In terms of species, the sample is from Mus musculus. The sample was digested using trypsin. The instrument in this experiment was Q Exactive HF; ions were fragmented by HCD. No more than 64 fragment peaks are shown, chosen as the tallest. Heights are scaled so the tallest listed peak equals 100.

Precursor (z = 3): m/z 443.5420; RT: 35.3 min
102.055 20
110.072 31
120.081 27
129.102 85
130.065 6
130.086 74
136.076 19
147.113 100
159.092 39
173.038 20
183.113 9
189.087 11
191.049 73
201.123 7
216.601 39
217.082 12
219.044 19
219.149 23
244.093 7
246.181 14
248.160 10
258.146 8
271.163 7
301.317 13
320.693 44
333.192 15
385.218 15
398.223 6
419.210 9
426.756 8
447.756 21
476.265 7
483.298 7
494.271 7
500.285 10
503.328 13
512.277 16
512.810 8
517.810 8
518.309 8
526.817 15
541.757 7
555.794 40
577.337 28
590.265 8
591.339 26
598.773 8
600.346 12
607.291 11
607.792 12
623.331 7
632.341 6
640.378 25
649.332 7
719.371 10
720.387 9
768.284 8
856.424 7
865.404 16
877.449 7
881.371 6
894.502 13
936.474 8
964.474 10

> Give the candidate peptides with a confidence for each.
DCSEVERTYVK
Confidence: 0.99

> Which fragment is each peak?
102.055 (E immonium); 129.102 (y1-H2O); 130.086 (y1-NH3); 136.076 (Y immonium); 147.113 (y1); 191.049 (a2); 219.044 (b2); 246.181 (y2); 385.218 (internal VER); 398.223 (y6^2); 447.756 (y7^2); 512.277 (y8^2); 555.794 (y9^2); 607.291 (y10^2); 607.792 (y10^2+i); 894.502 (y7)

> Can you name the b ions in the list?
b2.